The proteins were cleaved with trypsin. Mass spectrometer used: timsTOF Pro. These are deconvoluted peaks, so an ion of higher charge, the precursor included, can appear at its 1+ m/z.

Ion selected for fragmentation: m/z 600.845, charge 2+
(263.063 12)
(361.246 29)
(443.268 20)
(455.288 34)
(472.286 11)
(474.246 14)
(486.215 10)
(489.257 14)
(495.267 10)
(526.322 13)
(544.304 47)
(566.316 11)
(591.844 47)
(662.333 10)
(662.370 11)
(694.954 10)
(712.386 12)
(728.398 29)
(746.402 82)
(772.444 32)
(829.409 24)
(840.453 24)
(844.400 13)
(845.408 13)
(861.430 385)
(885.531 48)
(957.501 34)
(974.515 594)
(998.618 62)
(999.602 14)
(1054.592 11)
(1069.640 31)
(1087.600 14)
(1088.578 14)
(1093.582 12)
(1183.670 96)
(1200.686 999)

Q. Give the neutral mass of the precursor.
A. The value is 1199.675 Da, the product of (m/z − 1.00728) and 2.

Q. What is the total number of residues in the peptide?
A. 9 residues in total.

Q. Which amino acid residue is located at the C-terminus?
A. Lysine, symbol K.

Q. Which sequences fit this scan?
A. LLLDQEQK(hib)K - very likely

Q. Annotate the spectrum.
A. 361.246 = y2, 746.402 = y5, 861.430 = y6, 974.515 = y7, 1087.600 = y8, 544.304 = y8^2+, 455.288 = b4, 712.386 = b6, 840.453 = b7, 1054.592 = b8, 472.286 = y3-NH3, 728.398 = y5-H2O, 844.400 = y6-NH3, 957.501 = y7-NH3, 566.316 = b5-NH3, 591.844 = precursor-H2O^2+, 1200.686 = precursor, 845.408 = y6-NH3 13C

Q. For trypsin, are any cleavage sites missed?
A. Count: 0.

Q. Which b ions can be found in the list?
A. b4, b6, b7 and b8.

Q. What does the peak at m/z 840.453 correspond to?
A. The peak at m/z 840.453 is the ion b7, which here means the first 7 residues (LLLDQEQ), charge 1+.